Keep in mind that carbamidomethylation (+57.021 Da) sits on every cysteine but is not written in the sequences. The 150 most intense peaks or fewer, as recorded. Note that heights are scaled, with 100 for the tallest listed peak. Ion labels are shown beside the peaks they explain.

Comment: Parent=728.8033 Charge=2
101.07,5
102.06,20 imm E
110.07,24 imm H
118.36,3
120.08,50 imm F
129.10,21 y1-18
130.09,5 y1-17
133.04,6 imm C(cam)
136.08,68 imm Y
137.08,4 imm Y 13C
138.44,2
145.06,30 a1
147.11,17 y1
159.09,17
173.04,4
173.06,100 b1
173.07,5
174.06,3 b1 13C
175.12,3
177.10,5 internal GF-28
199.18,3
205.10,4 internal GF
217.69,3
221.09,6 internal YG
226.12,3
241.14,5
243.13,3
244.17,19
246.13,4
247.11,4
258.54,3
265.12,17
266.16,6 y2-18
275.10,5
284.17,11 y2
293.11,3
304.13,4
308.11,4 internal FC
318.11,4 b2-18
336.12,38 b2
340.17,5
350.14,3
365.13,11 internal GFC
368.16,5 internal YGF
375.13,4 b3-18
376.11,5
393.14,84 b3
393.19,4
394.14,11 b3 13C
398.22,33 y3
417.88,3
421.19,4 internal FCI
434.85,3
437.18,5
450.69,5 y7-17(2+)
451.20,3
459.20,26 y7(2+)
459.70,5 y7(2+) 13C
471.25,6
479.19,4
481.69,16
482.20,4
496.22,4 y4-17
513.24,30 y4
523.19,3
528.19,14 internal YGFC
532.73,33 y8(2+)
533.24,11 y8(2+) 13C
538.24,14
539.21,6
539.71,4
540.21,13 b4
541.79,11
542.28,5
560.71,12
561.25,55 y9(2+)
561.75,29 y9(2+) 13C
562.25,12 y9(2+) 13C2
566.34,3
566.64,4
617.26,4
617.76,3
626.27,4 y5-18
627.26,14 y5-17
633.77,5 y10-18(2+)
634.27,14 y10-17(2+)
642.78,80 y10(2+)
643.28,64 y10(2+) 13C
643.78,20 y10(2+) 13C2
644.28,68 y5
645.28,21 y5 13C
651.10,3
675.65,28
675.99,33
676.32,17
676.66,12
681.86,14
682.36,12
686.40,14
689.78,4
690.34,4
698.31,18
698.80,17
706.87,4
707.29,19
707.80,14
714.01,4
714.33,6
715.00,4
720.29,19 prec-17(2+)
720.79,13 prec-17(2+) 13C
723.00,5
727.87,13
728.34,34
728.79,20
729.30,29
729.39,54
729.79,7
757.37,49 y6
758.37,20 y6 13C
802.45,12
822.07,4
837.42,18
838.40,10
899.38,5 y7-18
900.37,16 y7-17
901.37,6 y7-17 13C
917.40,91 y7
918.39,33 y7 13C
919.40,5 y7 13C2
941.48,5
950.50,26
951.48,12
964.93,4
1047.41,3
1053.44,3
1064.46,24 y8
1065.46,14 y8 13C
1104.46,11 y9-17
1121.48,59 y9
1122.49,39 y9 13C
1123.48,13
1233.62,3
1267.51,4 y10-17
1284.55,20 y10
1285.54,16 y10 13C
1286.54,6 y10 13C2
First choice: [Carbamyl]-EYGFCIMDNHK [high]
Modifications: carbamylation on the N-terminus
Intensity explained: 68%
Organism: Homo sapiens
Measured neutral mass: 1455.592 Da
Residues the ladder does not order: none

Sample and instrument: The origin of the sample is Homo sapiens. Sample conditions: strain: U2OS; extract: His10-SUMO-2 conjugate purification (denaturing). Proteolytic enzyme: trypsin. MS/MS fragmentation: HCD.